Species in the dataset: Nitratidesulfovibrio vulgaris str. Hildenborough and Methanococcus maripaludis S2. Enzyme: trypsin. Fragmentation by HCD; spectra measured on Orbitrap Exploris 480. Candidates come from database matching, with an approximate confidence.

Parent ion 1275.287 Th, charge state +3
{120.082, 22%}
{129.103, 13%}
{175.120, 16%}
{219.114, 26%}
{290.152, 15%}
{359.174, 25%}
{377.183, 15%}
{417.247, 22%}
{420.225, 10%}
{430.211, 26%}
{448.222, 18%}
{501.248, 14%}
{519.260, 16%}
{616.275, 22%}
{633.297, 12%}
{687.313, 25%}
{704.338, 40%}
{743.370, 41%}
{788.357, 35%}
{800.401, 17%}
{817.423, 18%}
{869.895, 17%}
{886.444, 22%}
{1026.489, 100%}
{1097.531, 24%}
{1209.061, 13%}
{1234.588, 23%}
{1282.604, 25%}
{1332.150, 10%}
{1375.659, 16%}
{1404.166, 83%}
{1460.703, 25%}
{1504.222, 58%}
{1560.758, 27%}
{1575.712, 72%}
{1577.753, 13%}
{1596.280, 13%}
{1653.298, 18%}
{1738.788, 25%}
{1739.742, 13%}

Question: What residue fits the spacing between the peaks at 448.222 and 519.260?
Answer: The spacing of 71.038 matches alanine (A), whose residue mass is 71.037.

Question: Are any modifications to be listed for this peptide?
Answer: No.

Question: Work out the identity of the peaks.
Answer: 175.120 -> y1, 417.247 -> y3, 743.370 -> y6, 1026.489 -> y9, 1097.531 -> y10, 1234.588 -> y11, 1575.712 -> y14, 788.357 -> y14++, 1738.788 -> y15, 869.895 -> y15++, 1209.061 -> y21++, 1282.604 -> y22++, 1332.150 -> y23++, 1375.659 -> y24++, 1404.166 -> y25++, 1460.703 -> y26++, 1504.222 -> y27++, 1560.758 -> y28++, 1596.280 -> y29++, 1653.298 -> y30++, 219.114 -> b2, 290.152 -> b3, 377.183 -> b4, 448.222 -> b5, 519.260 -> b6, 633.297 -> b7, 704.338 -> b8, 817.423 -> b9, 359.174 -> b4-H2O, 430.211 -> b5-H2O, 501.248 -> b6-H2O, 616.275 -> b7-NH3, 687.313 -> b8-NH3, 800.401 -> b9-NH3, 886.444 -> b10-H2O, 420.225 -> a5, 120.082 -> imm(F)

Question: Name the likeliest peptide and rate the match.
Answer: FAASAANALSIGSVFYMSALLYPEDHAPGEPNDLER
Confidence: 99%